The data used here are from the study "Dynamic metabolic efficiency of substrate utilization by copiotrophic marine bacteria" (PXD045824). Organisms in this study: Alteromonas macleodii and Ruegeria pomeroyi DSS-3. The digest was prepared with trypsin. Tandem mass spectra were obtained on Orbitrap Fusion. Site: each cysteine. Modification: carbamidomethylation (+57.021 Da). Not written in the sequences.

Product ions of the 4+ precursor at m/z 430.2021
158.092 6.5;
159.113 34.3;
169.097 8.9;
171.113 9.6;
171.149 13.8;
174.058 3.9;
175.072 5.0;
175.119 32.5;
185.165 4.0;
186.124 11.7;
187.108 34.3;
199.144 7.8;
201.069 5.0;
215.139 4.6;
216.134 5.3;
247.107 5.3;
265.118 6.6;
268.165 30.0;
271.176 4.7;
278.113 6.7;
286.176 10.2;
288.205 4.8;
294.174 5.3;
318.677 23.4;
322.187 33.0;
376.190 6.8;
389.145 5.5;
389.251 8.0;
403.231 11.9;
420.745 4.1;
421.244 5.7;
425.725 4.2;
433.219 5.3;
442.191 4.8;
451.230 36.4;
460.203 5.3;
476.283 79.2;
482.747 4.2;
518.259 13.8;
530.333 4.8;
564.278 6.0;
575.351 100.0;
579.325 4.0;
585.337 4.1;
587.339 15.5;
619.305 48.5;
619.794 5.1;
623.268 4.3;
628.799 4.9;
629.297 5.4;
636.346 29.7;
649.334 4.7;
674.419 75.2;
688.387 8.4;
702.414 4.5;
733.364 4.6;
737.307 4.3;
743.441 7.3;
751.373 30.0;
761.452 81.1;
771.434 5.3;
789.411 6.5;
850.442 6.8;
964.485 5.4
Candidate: MDSKEYNVDGKEFR - 0.99
Modifications: none; Formula: C73H112N20O26S; Mass error: +0.9 ppm; Intensity explained: 26%; Bonds covered: 10 of 13; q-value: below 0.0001; Protein: inorganic diphosphatase (ppaC, Q5LNQ6); Protein positions: 202-215; Organism: Ruegeria pomeroyi; Measured neutral mass: 1716.779 Da
Identified fragments:
158.092 6.5 "y1-17";
159.113 34.3 "unassigned";
169.097 8.9 "unassigned";
171.113 9.6 "unassigned";
171.149 13.8 "unassigned";
174.058 3.9 "unassigned";
175.072 5.0 "unassigned";
175.119 32.5 "y1";
185.165 4.0 "unassigned";
186.124 11.7 "unassigned";
187.108 34.3 "unassigned";
199.144 7.8 "unassigned";
201.069 5.0 "unassigned";
215.139 4.6 "unassigned";
216.134 5.3 "unassigned";
247.107 5.3 "unassigned";
265.118 6.6 "unassigned";
268.165 30.0 "unassigned";
271.176 4.7 "unassigned";
278.113 6.7 "unassigned";
286.176 10.2 "unassigned";
288.205 4.8 "unassigned";
294.174 5.3 "unassigned";
318.677 23.4 "y5(2+)";
322.187 33.0 "y2";
376.190 6.8 "y6(2+)";
389.145 5.5 "unassigned";
389.251 8.0 "unassigned";
403.231 11.9 "unassigned";
420.745 4.1 "unassigned";
421.244 5.7 "unassigned";
425.725 4.2 "y7(2+)";
433.219 5.3 "y3-18";
442.191 4.8 "unassigned";
451.230 36.4 "y3";
460.203 5.3 "int DSKE";
476.283 79.2 "unassigned";
482.747 4.2 "y8(2+)";
518.259 13.8 "unassigned";
530.333 4.8 "unassigned";
564.278 6.0 "y9(2+)";
575.351 100.0 "unassigned";
579.325 4.0 "y4";
585.337 4.1 "unassigned";
587.339 15.5 "unassigned";
619.305 48.5 "unassigned";
619.794 5.1 "y10-18(2+)";
623.268 4.3 "unassigned";
628.799 4.9 "y10(2+)";
629.297 5.4 "y10(2+) isotope";
636.346 29.7 "y5";
649.334 4.7 "unassigned";
674.419 75.2 "unassigned";
688.387 8.4 "unassigned";
702.414 4.5 "unassigned";
733.364 4.6 "y6-18";
737.307 4.3 "unassigned";
743.441 7.3 "unassigned";
751.373 30.0 "y6";
761.452 81.1 "unassigned";
771.434 5.3 "unassigned";
789.411 6.5 "unassigned";
850.442 6.8 "y7";
964.485 5.4 "y8"
Likely interfering peptide: VSVVSTIR (2+, m/z 430.76): b2 187.108, b3 286.176, y2 288.205, y3 389.251, y4 476.283, y5 575.351, y6 674.419, y7 761.452